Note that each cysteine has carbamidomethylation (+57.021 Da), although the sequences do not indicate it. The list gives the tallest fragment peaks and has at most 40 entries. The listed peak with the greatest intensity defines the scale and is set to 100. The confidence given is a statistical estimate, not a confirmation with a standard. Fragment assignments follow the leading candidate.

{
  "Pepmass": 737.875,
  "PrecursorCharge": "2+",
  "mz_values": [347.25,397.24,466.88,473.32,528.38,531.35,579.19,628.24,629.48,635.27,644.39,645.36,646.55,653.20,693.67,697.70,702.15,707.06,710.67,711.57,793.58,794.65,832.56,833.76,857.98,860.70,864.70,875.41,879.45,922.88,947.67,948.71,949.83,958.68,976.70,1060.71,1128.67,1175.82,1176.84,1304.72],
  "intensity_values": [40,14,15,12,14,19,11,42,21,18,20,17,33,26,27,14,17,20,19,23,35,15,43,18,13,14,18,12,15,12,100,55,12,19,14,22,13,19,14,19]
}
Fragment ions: y3 347.25, y5 531.35, y6 646.55, y7 832.56, y8 947.67, y9 1060.71, y10 1175.82, y11 1304.72, y11++ 653.20, b5 528.38, b10 1128.67, b4-H2O 397.24, y8 M+1 948.71, y10 M+1 1176.84
Likeliest peptide: AVEDIDWDALTVK, probability 99%
Elemental formula: C66H103N15O23
Calculated mass: 1473.7351 Da
Explained intensity: 48%
Cleavages seen: 8 of 12
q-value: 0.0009
Order taken from the database: A1-V2, A9-L10, T11-K13

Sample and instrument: Organism of origin: Arabidopsis thaliana. Digestion of the proteins employed trypsin. Run on LTQ Orbitrap Velos. Fragments were measured at unit resolution, so match them within 0.5 m/z.